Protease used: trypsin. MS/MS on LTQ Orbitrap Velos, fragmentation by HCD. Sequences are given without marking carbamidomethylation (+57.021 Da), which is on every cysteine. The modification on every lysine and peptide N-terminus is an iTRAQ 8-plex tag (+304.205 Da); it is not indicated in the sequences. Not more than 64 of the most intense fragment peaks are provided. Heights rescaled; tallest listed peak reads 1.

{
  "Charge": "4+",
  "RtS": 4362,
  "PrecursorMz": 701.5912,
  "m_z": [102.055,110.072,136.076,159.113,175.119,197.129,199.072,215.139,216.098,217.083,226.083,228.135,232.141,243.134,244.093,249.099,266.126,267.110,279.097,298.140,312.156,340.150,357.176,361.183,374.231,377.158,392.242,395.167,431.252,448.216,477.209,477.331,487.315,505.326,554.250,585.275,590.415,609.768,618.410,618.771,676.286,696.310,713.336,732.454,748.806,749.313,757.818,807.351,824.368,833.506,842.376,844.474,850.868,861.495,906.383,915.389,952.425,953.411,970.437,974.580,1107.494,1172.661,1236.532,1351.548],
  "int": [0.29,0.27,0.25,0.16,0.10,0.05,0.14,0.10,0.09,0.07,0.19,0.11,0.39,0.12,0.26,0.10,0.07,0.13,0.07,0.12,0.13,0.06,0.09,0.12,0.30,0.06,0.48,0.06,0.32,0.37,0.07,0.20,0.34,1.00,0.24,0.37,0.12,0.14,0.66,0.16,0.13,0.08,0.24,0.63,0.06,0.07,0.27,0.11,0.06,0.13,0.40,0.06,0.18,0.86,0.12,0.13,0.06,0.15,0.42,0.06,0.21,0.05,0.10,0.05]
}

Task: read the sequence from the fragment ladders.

A precursor at m/z 701.5912 with charge 4+ means a neutral mass of 2802.336 Da.

y series, C-terminal residue first, counted from water plus a proton (19.018):
y1 175.119: +156.101 = R
y2 232.141: +57.022 = G
y3 361.183: +129.042 = E
y4 448.216: +87.033 = S
y5 585.275: +137.059 = H
y6 713.336: +128.061 = Q
y7 842.376: +129.040 = E
y8 970.437: +128.061 = Q
y9 1107.494: +137.057 = H
y10 1236.532: +129.038 = E
y11 1351.548: +115.016 = D
Remaining mass between the last y ion and MH+: 1451.79 = a gap, left open

b series, N-terminal residue first, counted from a proton (1.007):
b1 392.242: +391.235 = S with the terminal +304.21
b2 505.326: +113.084 = L/I
b3 618.410: +113.084 = L/I
b4 732.454: +114.044 = N
b5 861.495: +129.041 = E
b6 974.580: +113.085 = L/I

Joining the ladders at b 974.580 and y 1351.548: 478.22 = a gap, left open

Sequence with mass gaps: SLLNEL[478.22]DEHQEQHSEGR. Leu and Ile weigh the same, so both are written L.

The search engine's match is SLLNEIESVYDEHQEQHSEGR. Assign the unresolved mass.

- ESVY: calculated 478.206, observed 478.22
Peptide mass: 2802.336 Da (calculated).

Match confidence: secure
Peak identities: 102.055 [imm. E]; 110.072 [imm. H]; 136.076 [imm. Y]; 175.119 [y1]; 199.072 [int ES-18]; 215.139 [int EI-28]; 216.098 [y4-17^2]; 217.083 [int ES]; 226.083 [int NE-18]; 228.135 [int LN]; 232.141 [y2]; 243.134 [int EI]; 244.093 [int NE]; 249.099 [int EH-18]; 266.126 [int HQ]; 267.110 [int EH]; 279.097 [int YD]; 357.176 [int LNE]; 361.183 [y3]; 377.158 [int EHQ-18]; 392.242 [b1]; 395.167 [int EHQ]; 448.216 [y4]; 477.209 [y8-17^2]; 477.331 [a2]; 487.315 [b2-18]; 505.326 [b2]; 554.250 [y9^2]; 585.275 [y5]; 590.415 [a3]; 609.768 [y10-18^2]; 618.410 [b3]; 618.771 [y10^2]; 676.286 [y11^2]; 696.310 [y6-17]; 713.336 [y6]; 732.454 [b4]; 748.806 [y12-18^2]; 749.313 [y12-18^2 isotope]; 757.818 [y12^2]; 807.351 [y13^2]; 824.368 [y7-18]; 833.506 [a5]; 842.376 [y7]; 844.474 [b5-17]; 850.868 [y14^2]; 861.495 [b5]; 906.383 [y15-18^2]; 915.389 [y15^2]; 952.425 [y8-18]; 953.411 [y8-17]; 970.437 [y8]; 974.580 [b6]; 1107.494 [y9]; 1236.532 [y10]; 1351.548 [y11]